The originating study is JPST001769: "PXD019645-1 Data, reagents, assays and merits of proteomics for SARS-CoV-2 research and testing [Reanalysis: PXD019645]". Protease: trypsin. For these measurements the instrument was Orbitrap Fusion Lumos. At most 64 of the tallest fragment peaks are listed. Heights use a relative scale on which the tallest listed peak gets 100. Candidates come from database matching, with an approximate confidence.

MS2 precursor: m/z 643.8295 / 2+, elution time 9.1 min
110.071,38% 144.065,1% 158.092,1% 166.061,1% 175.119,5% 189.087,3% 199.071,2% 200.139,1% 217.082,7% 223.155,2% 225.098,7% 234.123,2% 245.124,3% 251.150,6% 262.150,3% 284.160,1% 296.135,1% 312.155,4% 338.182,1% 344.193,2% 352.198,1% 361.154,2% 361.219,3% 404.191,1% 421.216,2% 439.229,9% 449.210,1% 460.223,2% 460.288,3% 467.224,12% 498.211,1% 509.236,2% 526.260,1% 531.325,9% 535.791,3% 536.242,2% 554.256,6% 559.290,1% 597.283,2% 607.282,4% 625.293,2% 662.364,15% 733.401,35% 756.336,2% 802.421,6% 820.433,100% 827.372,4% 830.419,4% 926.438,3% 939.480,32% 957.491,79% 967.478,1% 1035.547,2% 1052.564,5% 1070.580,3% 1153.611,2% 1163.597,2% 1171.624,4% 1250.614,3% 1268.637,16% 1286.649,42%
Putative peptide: DTLHSAMAVVSR
Assignment confidence: very high
Mods: none
Calculated mass: 1285.6449 Da
Share of listed intensity explained: 91%
Neutral mass: 1285.644 Da
Residues whose order the peaks leave open: none
Explained peaks: 820.43 (y8), 957.49 (y9), 1286.65 (prec), 110.07 (imm. H), 733.40 (y7), 939.48 (y9-H2O), 662.36 (y6), 467.22 (b4), 439.23 (a4), 531.33 (y5), 225.10 (int. HS), 217.08 (b2), 554.26 (b5), 251.15 (int. LH), 802.42 (y8-H2O), 175.12 (y1), 1052.56 (y10-H2O), 827.37 (b8), 607.28 (b6-H2O), 1171.62 (y11), 312.16 (b3-H2O), 460.29 (y4), 361.22 (y3), 1070.58 (y10), 189.09 (a2), 535.79 (y10++), 245.12 (y2-NH3), 926.44 (b9), 262.15 (y2), 625.29 (b6), 536.24 (b5-H2O), 199.07 (b2-H2O), 223.16 (int. LH-CO), 756.34 (b7), 361.15 (int. SAMA), 344.19 (y3-NH3), 1153.61 (y11-H2O), 338.18 (int. LHS), 352.20 (int. TLH), 526.26 (a5), 296.14 (int. HSA), 449.21 (b4-H2O), 158.09 (y1-NH3)